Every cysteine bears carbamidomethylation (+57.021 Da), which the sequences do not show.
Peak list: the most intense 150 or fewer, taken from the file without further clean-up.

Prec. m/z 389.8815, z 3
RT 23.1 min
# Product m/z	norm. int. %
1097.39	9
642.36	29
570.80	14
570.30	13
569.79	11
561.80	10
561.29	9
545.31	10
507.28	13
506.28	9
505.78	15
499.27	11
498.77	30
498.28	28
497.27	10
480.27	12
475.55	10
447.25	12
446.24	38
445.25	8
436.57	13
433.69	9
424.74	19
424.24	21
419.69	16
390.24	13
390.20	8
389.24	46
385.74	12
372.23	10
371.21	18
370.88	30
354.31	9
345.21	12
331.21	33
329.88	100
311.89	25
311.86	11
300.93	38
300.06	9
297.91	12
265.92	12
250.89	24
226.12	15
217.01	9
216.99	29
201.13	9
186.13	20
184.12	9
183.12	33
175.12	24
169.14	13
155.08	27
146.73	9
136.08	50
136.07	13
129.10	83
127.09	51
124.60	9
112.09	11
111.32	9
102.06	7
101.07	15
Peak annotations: 101.07 -> imm Q, 112.09 -> imm R-NH3, 127.09 -> a2, 155.08 -> b2, 175.12 -> y1, 331.21 -> y3, 370.88 -> y10+++, 371.21 -> y10+++ iso1, 385.74 -> y7++, 446.24 -> y4, 447.25 -> y4 iso1, 497.27 -> b10++, 498.28 -> y9-H2O++, 498.77 -> y9-NH3++, 499.27 -> y9-NH3++ iso1, 507.28 -> y9++, 545.31 -> y5, 642.36 -> y6
Call: GPQDKPVN[+0.9840]GVR (high, 99%)
Mods: deamidation on N8; Formula: C49H82N16O17; Theoretical neutral mass: 1166.6044 Da; Mass error: +15.6 ppm; Explained intensity: 32%; Backbone bonds with an ion: 8 of 10; Protein match: Peptidyl-prolyl cis-trans isomerase (CKN69_05290, A0A2R8A264); Position in protein: 179-189; Measured neutral mass: 1166.623 Da

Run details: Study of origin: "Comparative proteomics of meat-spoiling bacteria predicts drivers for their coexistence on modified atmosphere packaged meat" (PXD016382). The sample: material: bacterial cells; medium: meat simulation medium; time: exponential growth phase. Digest: trypsin. Spectra were acquired by HCD fragmentation; the instrument was Q Exactive HF-X.